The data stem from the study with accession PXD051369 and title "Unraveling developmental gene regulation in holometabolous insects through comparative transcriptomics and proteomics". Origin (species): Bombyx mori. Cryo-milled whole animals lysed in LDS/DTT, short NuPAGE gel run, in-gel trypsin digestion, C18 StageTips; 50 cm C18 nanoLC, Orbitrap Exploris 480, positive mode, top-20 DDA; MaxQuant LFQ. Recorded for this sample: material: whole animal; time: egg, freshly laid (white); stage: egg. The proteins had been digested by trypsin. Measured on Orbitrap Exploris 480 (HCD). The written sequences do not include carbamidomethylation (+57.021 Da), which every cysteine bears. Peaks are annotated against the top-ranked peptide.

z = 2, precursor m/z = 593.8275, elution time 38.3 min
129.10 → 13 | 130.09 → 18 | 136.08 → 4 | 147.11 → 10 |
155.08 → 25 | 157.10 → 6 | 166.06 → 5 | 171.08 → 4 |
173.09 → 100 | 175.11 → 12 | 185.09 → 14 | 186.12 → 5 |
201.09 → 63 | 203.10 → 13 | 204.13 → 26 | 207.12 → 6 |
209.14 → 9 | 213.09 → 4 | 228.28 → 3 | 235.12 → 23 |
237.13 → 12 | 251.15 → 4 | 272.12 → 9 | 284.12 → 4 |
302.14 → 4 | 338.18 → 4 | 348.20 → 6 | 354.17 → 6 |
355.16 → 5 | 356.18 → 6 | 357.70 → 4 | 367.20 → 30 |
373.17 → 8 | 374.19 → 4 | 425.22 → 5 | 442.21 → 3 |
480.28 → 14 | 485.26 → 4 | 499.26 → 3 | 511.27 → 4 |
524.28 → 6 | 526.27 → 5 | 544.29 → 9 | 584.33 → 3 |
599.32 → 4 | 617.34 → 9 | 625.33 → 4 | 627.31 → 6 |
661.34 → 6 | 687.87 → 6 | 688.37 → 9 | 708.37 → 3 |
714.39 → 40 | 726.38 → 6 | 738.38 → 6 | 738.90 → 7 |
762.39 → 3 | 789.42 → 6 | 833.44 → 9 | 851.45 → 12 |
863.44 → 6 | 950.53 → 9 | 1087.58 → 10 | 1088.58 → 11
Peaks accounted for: 147.11 y1+ | 204.13 y2+ | 367.20 y3+ | 480.28 y4+ | 617.34 y5+ | 714.39 y6+ | 357.70 y6++ | 851.45 y7+ | 950.53 y8+ | 1087.58 y9+ | 544.29 y9++ | 237.13 b2+ | 129.10 y1-H2O+ | 130.09 y1-NH3+ | 186.12 y2-H2O+ | 209.14 a2+ | 348.20 internal-PHL | 374.19 internal-HVH | 485.26 internal-HPHL | 511.27 internal-PHLY | 136.08 imm(Y) | 1088.58 y9+ 13C
Hits:
  VHVHPHLYGK (prob. 99%)
Calculated monoisotopic mass: 1185.6407 Da
Backbone bonds with an ion: 9 of 9
Measured neutral mass: 1185.640 Da
Order not shown by the fragments: none